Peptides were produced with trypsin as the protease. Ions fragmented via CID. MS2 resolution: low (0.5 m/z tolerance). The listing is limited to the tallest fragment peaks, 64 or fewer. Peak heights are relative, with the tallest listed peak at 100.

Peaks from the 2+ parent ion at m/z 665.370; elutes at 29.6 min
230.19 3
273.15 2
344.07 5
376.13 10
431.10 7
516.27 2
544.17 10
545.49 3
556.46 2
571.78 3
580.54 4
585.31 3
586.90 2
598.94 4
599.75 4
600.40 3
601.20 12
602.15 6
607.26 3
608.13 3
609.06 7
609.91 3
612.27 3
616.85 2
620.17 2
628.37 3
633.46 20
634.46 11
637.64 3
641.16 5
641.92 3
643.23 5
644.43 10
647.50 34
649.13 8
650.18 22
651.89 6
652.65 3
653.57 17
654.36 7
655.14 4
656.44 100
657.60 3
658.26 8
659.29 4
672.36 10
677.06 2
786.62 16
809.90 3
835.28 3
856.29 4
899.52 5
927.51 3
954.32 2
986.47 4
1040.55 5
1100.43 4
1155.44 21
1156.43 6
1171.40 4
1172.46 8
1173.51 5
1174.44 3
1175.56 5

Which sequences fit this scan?
1. [TMT6plex]-NSLGAPSALDR, firm

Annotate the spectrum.
y6 658.26
y10 986.47
b1 344.07
b2 431.10
b3 544.17
b4 601.20
b5 672.36
b7 856.29
b8 927.51
b9 1040.55
b10 1155.44
y6-NH3 641.16
a3 516.27
p-H2O++ 656.44
b4 13C 602.15
y6 13C 659.29
b10 13C 1156.43